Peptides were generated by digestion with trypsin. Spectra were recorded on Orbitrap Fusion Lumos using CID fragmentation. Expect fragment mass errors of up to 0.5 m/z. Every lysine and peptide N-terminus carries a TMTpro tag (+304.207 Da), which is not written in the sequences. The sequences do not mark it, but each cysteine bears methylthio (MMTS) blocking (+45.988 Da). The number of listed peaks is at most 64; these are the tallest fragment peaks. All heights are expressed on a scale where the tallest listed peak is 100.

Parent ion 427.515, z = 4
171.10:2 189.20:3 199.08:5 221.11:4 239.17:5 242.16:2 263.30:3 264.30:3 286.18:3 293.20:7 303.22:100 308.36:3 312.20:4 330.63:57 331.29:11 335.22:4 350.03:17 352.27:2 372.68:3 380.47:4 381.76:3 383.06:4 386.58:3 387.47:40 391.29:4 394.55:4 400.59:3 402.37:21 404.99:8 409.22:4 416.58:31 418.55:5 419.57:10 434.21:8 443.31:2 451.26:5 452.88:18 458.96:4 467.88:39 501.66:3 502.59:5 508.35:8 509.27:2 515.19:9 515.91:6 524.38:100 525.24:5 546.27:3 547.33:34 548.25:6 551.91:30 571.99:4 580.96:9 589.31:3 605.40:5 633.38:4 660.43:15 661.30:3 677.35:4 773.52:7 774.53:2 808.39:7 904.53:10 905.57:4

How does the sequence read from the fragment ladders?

The precursor appears at m/z 427.515 with charge 4+; its neutral mass is 1706.031 Da.

Stepping through the y ions from the C-terminus, beginning from water plus a proton (19.018):
y1 451.26: +432.24 = K(+304.21)
y2 508.35: +57.09 = G
y3 605.40: +97.05 = P
End of the y ladder to MH+: 1101.64 = a gap of unknown composition

For the b series, read from the N-terminus and start from a proton (1.007):
b1 434.21: +433.20 = E with the terminal +304.21
b2 547.33: +113.12 = L/I
b3 660.43: +113.10 = L/I
b4 773.52: +113.09 = L/I
b5 904.53: +131.01 = M

Given the precursor mass, the b ion at 904.53 and the y ion at 605.40 break bonds that are 198.12 apart: a mass that would fit P + T, or V + V

Result: ELLLM{198.12}PGK, incomplete where a mass is shown. L = Leu or Ile.

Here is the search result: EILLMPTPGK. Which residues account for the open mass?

PT weighs 198.100, for the gap of 198.12.
The peptide's calculated mass is 1706.030 Da.

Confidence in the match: 99%
Peak annotations:
524.38 → y7++
303.22 → y3++
387.47 → b4++
467.88 → y6++
547.33 → b2+
551.91 → b7++
402.37 → y5++
452.88 → b5++
660.43 → b3+
904.53 → b5+
580.96 → y8++
434.21 → b1+
508.35 → y2+
773.52 → b4+
548.25 → b2+ iso1
451.26 → y1+
605.40 → y3+
905.57 → b5+ iso1
661.30 → b3+ iso1
774.53 → b4+ iso1
509.27 → y2+ iso1